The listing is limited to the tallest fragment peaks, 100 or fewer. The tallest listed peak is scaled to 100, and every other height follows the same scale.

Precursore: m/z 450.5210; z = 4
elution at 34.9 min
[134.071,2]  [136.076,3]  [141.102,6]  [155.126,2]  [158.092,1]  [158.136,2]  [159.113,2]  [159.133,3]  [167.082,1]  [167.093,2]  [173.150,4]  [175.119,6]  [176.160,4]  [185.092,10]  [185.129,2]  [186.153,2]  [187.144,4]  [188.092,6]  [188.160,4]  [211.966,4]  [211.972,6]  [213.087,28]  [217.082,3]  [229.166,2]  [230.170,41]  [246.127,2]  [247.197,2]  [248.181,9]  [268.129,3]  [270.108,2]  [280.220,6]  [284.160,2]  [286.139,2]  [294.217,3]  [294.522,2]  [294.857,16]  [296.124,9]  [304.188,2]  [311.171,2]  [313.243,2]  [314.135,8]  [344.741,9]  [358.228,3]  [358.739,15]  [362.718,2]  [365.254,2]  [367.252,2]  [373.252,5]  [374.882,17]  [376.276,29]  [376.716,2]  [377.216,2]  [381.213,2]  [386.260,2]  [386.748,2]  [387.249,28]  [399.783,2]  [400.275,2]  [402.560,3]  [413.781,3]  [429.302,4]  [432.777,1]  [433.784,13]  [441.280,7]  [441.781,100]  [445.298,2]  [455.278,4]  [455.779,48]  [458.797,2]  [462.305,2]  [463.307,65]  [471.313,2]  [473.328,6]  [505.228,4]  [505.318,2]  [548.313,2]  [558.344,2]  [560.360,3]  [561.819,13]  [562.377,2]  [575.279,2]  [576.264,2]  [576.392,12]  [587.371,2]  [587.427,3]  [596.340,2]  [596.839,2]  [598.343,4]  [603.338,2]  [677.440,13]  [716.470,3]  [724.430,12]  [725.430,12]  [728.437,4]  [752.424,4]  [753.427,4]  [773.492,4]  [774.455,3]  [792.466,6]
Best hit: [TMT6plex]-K[TMT6plex]EGHPDTLSK[TMT6plex] (confident, 99%)
Modified residues: a TMT 6/10/11-plex tag on the N-terminus, a TMT 6/10/11-plex tag on K1 and a TMT 6/10/11-plex tag on K10; Molecular formula: C71[13C]12H138N17[15N]3O23; Theoretical neutral mass: 1798.0557 Da; Explained intensity: 45%; Cleavages seen: 9 of 9; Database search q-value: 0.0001; Taxon: Mus musculus; Residues whose order the peaks leave open: none
What each peak is: 230.170 cleaved tag, 294.217 b1++, 296.124 int. PDT-H2O, 304.188 b4+++, 314.135 int. PDT, 358.739 b2++, 374.882 b6+++, 376.276 y1+, 387.249 b3++, 445.298 y2-H2O+, 455.779 b4++, 463.307 y2+, 561.819 b6++, 576.392 y3+, 587.427 b1+, 603.338 b7-H2O++, 677.440 y4+, 716.470 b2+, 773.492 b3+, 774.455 y5-H2O+, 792.466 y5+

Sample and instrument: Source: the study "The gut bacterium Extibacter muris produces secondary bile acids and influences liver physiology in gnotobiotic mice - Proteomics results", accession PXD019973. Origin (species): Mus musculus. Enzyme used for proteolysis: trypsin. Spectra were acquired on Q Exactive HF.